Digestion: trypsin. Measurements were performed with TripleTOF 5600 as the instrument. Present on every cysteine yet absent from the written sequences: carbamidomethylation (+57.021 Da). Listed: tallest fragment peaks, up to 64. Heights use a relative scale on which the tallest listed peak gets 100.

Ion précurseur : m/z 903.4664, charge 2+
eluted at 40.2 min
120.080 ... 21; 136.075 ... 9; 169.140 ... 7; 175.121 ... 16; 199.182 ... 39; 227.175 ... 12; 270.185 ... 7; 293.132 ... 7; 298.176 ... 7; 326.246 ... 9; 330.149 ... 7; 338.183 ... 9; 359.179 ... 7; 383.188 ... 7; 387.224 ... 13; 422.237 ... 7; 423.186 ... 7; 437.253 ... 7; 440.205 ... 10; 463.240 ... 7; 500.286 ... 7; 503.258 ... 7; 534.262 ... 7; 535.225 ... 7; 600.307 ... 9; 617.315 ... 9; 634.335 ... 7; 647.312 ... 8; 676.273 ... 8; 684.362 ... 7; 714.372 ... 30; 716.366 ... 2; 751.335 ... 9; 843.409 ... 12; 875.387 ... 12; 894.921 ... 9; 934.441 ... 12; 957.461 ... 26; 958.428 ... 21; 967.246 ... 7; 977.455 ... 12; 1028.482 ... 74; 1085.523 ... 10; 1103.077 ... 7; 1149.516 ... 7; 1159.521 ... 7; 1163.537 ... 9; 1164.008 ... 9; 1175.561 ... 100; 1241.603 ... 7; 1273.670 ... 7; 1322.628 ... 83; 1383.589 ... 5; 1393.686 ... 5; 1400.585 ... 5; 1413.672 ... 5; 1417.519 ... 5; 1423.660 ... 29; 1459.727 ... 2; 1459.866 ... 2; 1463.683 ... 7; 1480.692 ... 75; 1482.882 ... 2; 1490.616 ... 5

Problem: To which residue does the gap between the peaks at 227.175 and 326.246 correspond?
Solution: Gap of 99.071 observed, consistent with residue mass 99.068 for valine (V).

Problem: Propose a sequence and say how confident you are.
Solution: LIVGTFFANENYVYR - 0.99

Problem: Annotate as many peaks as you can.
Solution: 1175.561 y_9+ | 1322.628 y_10+ | 1480.692 y_12+ | 1028.482 y_8+ | 199.182 a_2+ | 1423.660 y_11+ | 957.461 y_7+ | 120.080 imm F | 175.121 y_1+ | 843.409 y_6+ | 227.175 b_2+ | 136.075 imm Y | 338.183 y_2+ | 600.307 y_4+ | 326.246 b_3+ | 270.185 internal IVG | 1463.683 y_12-NH3+ | 437.253 y_3+

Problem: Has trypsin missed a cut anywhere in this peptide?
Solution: No site was missed.

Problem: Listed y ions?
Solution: y1, y2, y3, y4, y6, y7, y8, y9, y10, y11 and y12.

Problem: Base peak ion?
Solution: At m/z 1175.561 the ion is y_9+, which denotes the last 9 residues (FANENYVYR), charge 1+.